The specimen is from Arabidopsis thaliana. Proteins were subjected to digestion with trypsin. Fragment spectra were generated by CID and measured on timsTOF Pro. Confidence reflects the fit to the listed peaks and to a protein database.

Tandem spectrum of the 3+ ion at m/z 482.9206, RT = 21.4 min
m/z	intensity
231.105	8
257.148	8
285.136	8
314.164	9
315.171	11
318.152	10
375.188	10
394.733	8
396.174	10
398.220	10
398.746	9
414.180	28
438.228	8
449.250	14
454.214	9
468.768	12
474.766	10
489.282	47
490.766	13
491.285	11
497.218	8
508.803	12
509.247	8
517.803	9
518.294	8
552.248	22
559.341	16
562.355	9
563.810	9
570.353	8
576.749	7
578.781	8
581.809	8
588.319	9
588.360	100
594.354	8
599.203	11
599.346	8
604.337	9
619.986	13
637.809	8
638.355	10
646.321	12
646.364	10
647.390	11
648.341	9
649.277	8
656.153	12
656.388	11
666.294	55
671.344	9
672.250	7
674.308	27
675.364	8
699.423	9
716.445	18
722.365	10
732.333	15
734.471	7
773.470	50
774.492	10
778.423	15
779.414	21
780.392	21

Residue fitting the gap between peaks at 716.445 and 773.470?
The match is glycine (G): gap 57.025, residue mass 57.021.

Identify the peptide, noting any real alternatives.
HFEPYGKVTNVR (very strong)

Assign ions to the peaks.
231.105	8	unknown
257.148	8	unknown
285.136	8	b2
314.164	9	unknown
315.171	11	internal VTN
318.152	10	unknown
375.188	10	unknown
394.733	8	unknown
396.174	10	b3-H2O
398.220	10	unknown
398.746	9	unknown
414.180	28	b3
438.228	8	unknown
449.250	14	unknown
454.214	9	unknown
468.768	12	y8^2
474.766	10	unknown
489.282	47	y4
490.766	13	unknown
491.285	11	unknown
497.218	8	unknown
508.803	12	unknown
509.247	8	unknown
517.803	9	unknown
518.294	8	unknown
552.248	22	unknown
559.341	16	unknown
562.355	9	unknown
563.810	9	unknown
570.353	8	unknown
576.749	7	unknown
578.781	8	b10-NH3^2
581.809	8	y10^2
588.319	9	unknown
588.360	100	unknown
594.354	8	unknown
599.203	11	unknown
599.346	8	unknown
604.337	9	unknown
619.986	13	unknown
637.809	8	unknown
638.355	10	unknown
646.321	12	unknown
646.364	10	internal PYGKVT
647.390	11	unknown
648.341	9	unknown
649.277	8	unknown
656.153	12	unknown
656.388	11	unknown
666.294	55	unknown
671.344	9	unknown
672.250	7	unknown
674.308	27	b5
675.364	8	unknown
699.423	9	y6-NH3
716.445	18	y6
722.365	10	unknown
732.333	15	unknown
734.471	7	unknown
773.470	50	y7
774.492	10	unknown
778.423	15	unknown
779.414	21	unknown
780.392	21	unknown

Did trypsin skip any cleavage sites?
1: after K7.

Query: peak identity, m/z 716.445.
m/z 716.445 is identified as y6, representing the last 6 residues (KVTNVR), charge 1+.

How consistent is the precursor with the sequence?
Calculation gives m/z 482.9211, hence an error of -1.1 ppm.